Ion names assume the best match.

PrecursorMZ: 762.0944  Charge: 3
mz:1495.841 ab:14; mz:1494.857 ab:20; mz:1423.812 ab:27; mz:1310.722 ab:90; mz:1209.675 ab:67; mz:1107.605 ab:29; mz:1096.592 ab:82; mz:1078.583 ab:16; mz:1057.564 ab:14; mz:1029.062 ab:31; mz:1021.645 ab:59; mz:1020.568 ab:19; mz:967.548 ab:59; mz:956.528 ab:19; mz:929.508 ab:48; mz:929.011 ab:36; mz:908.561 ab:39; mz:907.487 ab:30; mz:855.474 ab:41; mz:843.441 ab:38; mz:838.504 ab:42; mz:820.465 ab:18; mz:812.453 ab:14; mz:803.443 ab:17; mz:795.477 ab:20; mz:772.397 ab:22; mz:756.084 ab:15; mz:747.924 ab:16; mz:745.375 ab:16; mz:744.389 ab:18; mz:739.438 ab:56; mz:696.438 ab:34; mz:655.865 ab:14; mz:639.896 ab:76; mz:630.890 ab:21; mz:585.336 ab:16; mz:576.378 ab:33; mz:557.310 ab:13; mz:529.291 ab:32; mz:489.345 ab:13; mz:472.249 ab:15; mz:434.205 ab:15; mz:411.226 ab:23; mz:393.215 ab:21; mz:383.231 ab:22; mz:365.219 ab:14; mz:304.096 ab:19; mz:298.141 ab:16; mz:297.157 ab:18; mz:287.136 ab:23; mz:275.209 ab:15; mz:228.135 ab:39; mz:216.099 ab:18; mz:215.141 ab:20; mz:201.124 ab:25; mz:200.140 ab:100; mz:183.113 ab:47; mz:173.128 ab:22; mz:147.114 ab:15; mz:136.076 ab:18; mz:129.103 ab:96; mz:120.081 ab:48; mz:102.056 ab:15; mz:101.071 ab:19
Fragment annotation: 101.071 is a1 | 102.056 is immonium E | 120.081 is immonium F | 129.103 is y1-H2O | 136.076 is immonium Y | 147.114 is y1 | 173.128 is internal-SL-CO | 183.113 is internal-SL-H2O | 200.140 is a2 | 201.124 is internal-SL | 215.141 is internal-LT | 216.099 is internal-SQ | 228.135 is b2 | 275.209 is y2 | 287.136 is internal-SQA | 297.157 is b3-H2O | 298.141 is b3-NH3 | 411.226 is b4-NH3 | 434.205 is internal-FSQA | 489.345 is y4 | 557.310 is b5-H2O | 576.378 is y5 | 655.865 is y11++ | 739.438 is y6 | 747.924 is y13++ | 756.084 is parent-H2O+++ | 772.397 is b7-H2O | 803.443 is y14-NH3++ | 838.504 is y7 | 843.441 is b8-H2O | 855.474 is y15++ | 929.011 is y16++ | 929.508 is y16++ iso1 | 956.528 is b9-H2O | 967.548 is y8 | 1029.062 is y18++ | 1057.564 is b10-H2O | 1096.592 is y9 | 1209.675 is y10 | 1310.722 is y11 | 1423.812 is y12 | 1494.857 is y13
Suggested sequence: QVSLFSQALTLEEVYSTLKK
Conf.: 90%
Modifications: none; Elemental formula: C104H170N24O33; Theoretical neutral mass: 2283.2362 Da; Mass error: +11.0 ppm; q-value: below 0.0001; Protein match: DNA ligase (lig, Q6LYM1); Residues: 106-125; Order not shown by the fragments: Q1-V2, S3-L4, S6-Q7, T17-L18

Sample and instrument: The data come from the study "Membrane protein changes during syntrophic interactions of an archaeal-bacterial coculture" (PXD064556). Species in the dataset: Nitratidesulfovibrio vulgaris str. Hildenborough and Methanococcus maripaludis S2. The sample: treatment: monoculture; material: whole cells; medium: CCMA medium, anaerobic, 37 °C; time: stationary phase. Protease used: trypsin. The instrument in this experiment was Orbitrap Exploris 480; ions were fragmented by HCD.